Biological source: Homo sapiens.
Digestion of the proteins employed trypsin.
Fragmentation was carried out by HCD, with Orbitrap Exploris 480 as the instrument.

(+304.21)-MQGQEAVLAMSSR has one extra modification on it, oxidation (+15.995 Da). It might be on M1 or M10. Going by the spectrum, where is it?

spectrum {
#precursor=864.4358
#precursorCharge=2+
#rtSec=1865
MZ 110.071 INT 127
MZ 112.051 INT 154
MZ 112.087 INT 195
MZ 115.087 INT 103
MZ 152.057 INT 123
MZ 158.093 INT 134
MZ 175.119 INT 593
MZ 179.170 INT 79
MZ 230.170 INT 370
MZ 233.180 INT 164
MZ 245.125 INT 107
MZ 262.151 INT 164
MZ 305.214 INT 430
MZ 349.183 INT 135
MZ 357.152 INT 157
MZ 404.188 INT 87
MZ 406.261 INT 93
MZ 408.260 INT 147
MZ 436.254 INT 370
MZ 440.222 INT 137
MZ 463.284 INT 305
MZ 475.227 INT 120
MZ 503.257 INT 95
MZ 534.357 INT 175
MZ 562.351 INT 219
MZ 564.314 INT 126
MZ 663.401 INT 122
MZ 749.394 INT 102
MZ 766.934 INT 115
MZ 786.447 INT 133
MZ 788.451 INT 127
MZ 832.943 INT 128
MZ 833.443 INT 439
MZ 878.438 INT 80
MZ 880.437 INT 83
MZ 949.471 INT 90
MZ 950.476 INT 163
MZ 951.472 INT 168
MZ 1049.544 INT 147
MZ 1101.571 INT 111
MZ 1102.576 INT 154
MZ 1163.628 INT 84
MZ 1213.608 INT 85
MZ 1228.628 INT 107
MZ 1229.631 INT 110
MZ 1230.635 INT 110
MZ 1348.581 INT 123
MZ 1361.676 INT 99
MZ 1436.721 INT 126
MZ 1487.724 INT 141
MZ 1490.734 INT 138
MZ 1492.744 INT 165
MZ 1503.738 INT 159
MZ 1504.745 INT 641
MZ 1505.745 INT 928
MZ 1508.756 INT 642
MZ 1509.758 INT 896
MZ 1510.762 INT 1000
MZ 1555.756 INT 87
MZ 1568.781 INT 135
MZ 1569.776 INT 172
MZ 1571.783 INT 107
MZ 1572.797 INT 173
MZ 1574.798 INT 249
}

M10 bears the modification, and the peptide is (+304.21)-MQGQEAVLAM(+15.99)SSR. Ion(s) b1 at 436.254, b2 at 564.314 and b4 at 749.394: match for M10, no match for M1.

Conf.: high, 99%
Assignments:
y1 175.119
whole tag 305.214
b1 436.254
imm(R-NH3) 112.087
y2 262.151
a1 408.260
y3 349.183
y1-NH3 158.093
y8-CH4SO 786.447
b2 564.314
y12-CH4SO isotope 1229.631
y12-CH4SO 2nd isotope 1230.635
y2-NH3 245.125
y12-CH4SO 1228.628
b4 749.394
b10-H2O 1361.676
y5-CH4SO 503.257
b6 949.471
b5 878.438